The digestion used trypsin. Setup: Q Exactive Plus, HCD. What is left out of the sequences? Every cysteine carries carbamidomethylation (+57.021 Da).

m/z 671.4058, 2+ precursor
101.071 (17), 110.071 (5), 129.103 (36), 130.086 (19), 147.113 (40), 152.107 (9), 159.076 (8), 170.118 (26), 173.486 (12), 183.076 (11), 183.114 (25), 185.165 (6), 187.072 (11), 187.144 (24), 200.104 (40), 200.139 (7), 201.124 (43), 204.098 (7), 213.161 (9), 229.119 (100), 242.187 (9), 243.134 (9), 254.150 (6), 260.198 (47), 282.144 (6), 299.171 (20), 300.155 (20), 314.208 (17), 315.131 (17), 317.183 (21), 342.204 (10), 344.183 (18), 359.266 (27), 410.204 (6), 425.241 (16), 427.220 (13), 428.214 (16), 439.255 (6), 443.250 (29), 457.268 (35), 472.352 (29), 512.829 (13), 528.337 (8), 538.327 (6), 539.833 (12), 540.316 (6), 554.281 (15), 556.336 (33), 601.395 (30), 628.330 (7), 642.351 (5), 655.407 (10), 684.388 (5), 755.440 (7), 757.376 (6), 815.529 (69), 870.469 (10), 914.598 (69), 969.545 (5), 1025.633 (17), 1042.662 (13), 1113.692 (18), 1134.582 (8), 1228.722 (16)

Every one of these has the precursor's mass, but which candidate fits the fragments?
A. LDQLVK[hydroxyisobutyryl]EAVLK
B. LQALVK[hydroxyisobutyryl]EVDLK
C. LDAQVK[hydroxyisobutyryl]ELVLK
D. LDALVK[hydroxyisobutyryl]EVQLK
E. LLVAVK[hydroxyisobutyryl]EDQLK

C, which is LDAQVK[hydroxyisobutyryl]ELVLK. Series b and y, matched ions: 6 for A, 3 for B, 14 for C, 7 for D and 3 for E.

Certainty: 0.90
Ion assignments: 147.113 -> y1, 260.198 -> y2, 359.266 -> y3, 472.352 -> y4, 601.395 -> y5, 815.529 -> y6, 914.598 -> y7, 1042.662 -> y8, 1113.692 -> y9, 1228.722 -> y10, 229.119 -> b2, 300.155 -> b3, 428.214 -> b4, 870.469 -> b7, 129.103 -> y1-18, 130.086 -> y1-17, 242.187 -> y2-18, 1025.633 -> y8-17, 512.829 -> y8-18^2, 282.144 -> b3-18, 410.204 -> b4-18, 427.220 -> b7-17^2, 201.124 -> a2, 159.076 -> internal DA-28, 185.165 -> internal LV-28, 187.072 -> internal DA, 200.104 -> internal AQ, 213.161 -> internal LV, 243.134 -> internal EL, 299.171 -> internal AQV, 314.208 -> internal VK[hydroxyisobutyryl], 315.131 -> internal DAQ, 342.204 -> internal ELV, 344.183 -> internal K[hydroxyisobutyryl]E, 425.241 -> internal VK[hydroxyisobutyryl]E-18, 439.255 -> internal K[hydroxyisobutyryl]EL-18, 443.250 -> internal VK[hydroxyisobutyryl]E, 457.268 -> internal K[hydroxyisobutyryl]EL, 556.336 -> internal VK[hydroxyisobutyryl]EL, 101.071 -> imm. Q